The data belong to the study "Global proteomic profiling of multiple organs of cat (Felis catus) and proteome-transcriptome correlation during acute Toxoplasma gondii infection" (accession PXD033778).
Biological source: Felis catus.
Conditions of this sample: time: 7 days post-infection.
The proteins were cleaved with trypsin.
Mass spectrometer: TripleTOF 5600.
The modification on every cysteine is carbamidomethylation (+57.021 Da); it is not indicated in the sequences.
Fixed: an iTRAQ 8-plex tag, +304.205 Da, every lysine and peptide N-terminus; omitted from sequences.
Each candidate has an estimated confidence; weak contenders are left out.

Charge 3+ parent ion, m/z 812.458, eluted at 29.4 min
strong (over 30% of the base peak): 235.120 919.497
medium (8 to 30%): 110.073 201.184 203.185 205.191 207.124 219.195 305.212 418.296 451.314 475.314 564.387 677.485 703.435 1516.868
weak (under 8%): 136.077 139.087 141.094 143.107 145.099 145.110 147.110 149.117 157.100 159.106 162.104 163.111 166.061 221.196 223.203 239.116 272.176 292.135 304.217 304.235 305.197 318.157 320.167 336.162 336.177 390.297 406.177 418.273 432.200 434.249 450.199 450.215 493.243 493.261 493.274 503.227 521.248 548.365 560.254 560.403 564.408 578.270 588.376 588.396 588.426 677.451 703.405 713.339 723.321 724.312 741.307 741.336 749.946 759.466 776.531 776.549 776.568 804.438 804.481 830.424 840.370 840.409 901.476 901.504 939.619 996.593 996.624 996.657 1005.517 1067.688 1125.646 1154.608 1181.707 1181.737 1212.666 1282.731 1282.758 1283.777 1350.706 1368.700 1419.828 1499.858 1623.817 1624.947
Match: LGIDTDPHTNAGYVIIK - 99%
Modified residues: only the fixed ones; Calculated monoisotopic mass: 2434.3681 Da; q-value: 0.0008; From protein: Cadherin 17 (CDH17, A0ABI7Z8Y2); Residues: 528-544
Peak labels: {"110.07": "immonium H", "136.08": "immonium Y", "305.21": "whole tag", "318.16": "int PHT-H2O", "336.16": "int PHT", "390.30": "a1+", "418.30": "b1+", "451.31": "y1+", "475.31": "b2+", "521.25": "int PHTNA", "560.40": "a3+", "564.41": "y2+", "578.27": "int PHTNAG", "588.40": "b3+", "677.49": "y3+", "703.44": "b4+", "749.95": "y11-H2O++", "776.55": "y4+", "804.48": "b5+", "830.42": "b13++", "901.50": "b6-H2O+", "919.50": "b6+", "939.62": "y5+", "996.62": "y6+", "1067.69": "y7+", "1181.71": "y8+", "1282.76": "y9+", "1350.71": "b10-H2O+", "1368.70": "b10+", "1419.83": "y10+", "1499.86": "y11-NH3+", "1516.87": "y11+"}